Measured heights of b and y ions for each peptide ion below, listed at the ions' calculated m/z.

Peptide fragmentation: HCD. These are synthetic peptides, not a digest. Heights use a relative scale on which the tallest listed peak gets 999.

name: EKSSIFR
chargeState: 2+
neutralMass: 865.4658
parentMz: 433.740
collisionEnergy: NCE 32
mzs: [175.119, 258.145, 322.187, 345.177, 369.219, 435.271, 522.303, 609.336, 737.430]
intensities: [140, 20, 150, 10, 60, 90, 250, 999, 20]
annotation: ["y1", "b2", "y2", "b3", "y6(2+)", "y3", "y4", "y5", "y6"]

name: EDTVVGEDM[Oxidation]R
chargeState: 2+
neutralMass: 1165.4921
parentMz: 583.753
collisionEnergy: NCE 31
mzs: [175.119, 245.077, 322.154, 346.124, 437.181, 445.193, 544.261, 623.245, 722.314, 821.382, 922.430]
intensities: [130, 190, 260, 220, 70, 70, 40, 999, 909, 180, 140]
annotation: ["y1", "b2", "y2", "b3", "y3", "b4", "b5", "y5", "y6", "y7", "y8"]

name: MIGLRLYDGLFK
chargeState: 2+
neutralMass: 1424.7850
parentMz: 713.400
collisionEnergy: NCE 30
mzs: [147.113, 245.132, 294.181, 302.153, 407.265, 464.287, 510.271, 571.338, 579.314, 591.338, 640.347, 647.880, 684.423, 742.377, 847.486, 855.461, 962.513, 1011.562, 1019.534, 1132.618, 1181.668, 1279.687]
intensities: [569, 90, 749, 50, 40, 619, 60, 60, 50, 100, 10, 90, 10, 40, 50, 50, 779, 20, 380, 999, 150, 480]
annotation: ["y1", "b2", "y2", "b3", "y3", "y4", "b9(2+)", "b5", "y5", "y10(2+)", "b11(2+)", "y11(2+)", "b6", "y6", "b7", "y7", "b8", "y8", "b9", "b10", "y10", "b11"]

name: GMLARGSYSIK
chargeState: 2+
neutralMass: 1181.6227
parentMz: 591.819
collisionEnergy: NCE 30
mzs: [147.113, 189.069, 260.197, 302.153, 347.229, 441.246, 462.224, 497.788, 510.292, 518.766, 529.292, 563.308, 586.313, 654.346, 673.345, 810.447, 836.408, 881.484, 923.440, 994.568, 1036.524]
intensities: [729, 110, 220, 80, 130, 10, 60, 110, 30, 10, 70, 40, 10, 70, 80, 30, 260, 100, 999, 80, 729]
annotation: ["y1", "b2", "y2", "b3", "y3", "y8(2+)", "b9(2+)", "y9(2+)", "y4", "b10(2+)", "b5", "y10(2+)", "b6", "y6", "b7", "y7", "b8", "y8", "b9", "y9", "b10"]